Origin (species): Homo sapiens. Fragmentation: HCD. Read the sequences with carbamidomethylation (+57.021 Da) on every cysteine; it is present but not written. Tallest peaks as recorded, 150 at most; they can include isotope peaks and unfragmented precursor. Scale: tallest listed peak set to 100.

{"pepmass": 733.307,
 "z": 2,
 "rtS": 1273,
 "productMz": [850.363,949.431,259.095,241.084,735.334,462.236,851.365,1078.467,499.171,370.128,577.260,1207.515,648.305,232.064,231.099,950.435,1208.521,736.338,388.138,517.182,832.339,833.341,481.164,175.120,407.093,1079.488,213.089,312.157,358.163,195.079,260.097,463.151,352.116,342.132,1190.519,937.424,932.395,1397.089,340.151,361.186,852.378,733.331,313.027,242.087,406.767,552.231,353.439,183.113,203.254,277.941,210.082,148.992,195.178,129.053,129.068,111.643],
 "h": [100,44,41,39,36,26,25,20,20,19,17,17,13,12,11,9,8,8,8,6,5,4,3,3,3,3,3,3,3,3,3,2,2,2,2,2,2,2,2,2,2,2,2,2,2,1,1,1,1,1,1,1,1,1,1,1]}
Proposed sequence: EEEEVDSADTGER (confident, 99%)
Formula: C56H88N16O30
Calculated mass: 1464.5852 Da
Share of listed intensity explained: 87%
Protein match: 1-acylglycerol-3-phosphate O-acyltransferase ABHD5 (ABHD5, Q8WTS1)
Position in protein: 4-16
Organism: Homo sapiens
Precursor neutral mass: 1464.599 Da
Residues the ladder does not order: G11-E12
Peak identities: y1 at 175.120, a2 at 231.099, b2-H2O at 241.084, b2-H2O 13C at 242.087, b2 at 259.095, b2 13C at 260.097, int EEV-H2O at 340.151, int EEV at 358.163, y3 at 361.186, b3-H2O at 370.128, b3 at 388.138, y4 at 462.236, b4-H2O at 499.171, b4 at 517.182, y5 at 577.260, y6 at 648.305, y7 at 735.334, y7 13C at 736.338, y8 at 850.363, y8 13C at 851.365, y9-NH3 at 932.395, y9 at 949.431, y9 13C at 950.435, y10 at 1078.467, y11 at 1207.515, y11 13C at 1208.521